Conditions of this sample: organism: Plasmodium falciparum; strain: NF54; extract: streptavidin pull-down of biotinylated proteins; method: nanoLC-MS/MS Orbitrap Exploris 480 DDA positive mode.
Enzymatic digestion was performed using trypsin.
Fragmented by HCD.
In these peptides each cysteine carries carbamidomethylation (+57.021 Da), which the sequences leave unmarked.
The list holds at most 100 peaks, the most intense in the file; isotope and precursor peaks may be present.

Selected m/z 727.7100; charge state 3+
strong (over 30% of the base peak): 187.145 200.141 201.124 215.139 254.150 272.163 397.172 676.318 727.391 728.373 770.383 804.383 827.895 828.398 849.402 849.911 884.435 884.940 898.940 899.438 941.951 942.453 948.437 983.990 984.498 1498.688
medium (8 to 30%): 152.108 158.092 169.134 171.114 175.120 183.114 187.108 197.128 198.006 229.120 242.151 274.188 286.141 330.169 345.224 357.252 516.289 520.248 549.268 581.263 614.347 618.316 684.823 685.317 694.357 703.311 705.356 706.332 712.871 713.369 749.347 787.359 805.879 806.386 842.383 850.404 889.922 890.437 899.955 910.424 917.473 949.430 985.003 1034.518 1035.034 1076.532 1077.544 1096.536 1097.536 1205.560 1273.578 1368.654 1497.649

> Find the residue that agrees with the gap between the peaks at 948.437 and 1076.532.
The spacing comes out at 128.095. That corresponds to lysine (K), residue mass 128.095.

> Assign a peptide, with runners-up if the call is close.
LTGIVSIEYEKNESASDAVR (high, 99%)

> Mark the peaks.
y1-17 at 158.092, internal GI at 171.114, y1 at 175.120, internal SI-18 at 183.114, internal VS at 187.108, a2 at 187.145, b2-18 at 197.128, internal SI at 201.124, b2 at 215.139, b3-18 at 254.150, b3 at 272.163, y2 at 274.188, internal DAV at 286.141, y3 at 345.224, y6 at 618.316, y12-17^2+ at 676.318, y12^2+ at 684.823, y7 at 705.356, y13^2+ at 749.347, y14^2+ at 805.879, y14^2+ isotope at 806.386, y15^2+ at 849.402, y15^2+ isotope at 849.911, y16-18^2+ at 889.922, y16-17^2+ at 890.437, y16^2+ at 898.940, y16^2+ isotope at 899.438, b17-17^2+ at 910.424, y9 at 948.437, y18^2+ at 983.990, y18^2+ isotope at 984.498, y18^2+ 2nd isotope at 985.003, y19^2+ at 1034.518, y10 at 1076.532, y10 isotope at 1077.544, y11 at 1205.560, y12 at 1368.654

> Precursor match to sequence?
The error is +5.5 ppm, given a calculated m/z of 727.7060.

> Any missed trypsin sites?
1; cleavage was missed after K11.

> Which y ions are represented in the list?
y1, y2, y3, y6, y7, y9, y10, y11, y12, y13, y14, y15, y16, y18 and y19.

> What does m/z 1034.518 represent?
The ion y19^2+ gives the peak at m/z 1034.518; it corresponds to the last 19 residues (TGIVSIEYEKNESASDAVR), charge 2+.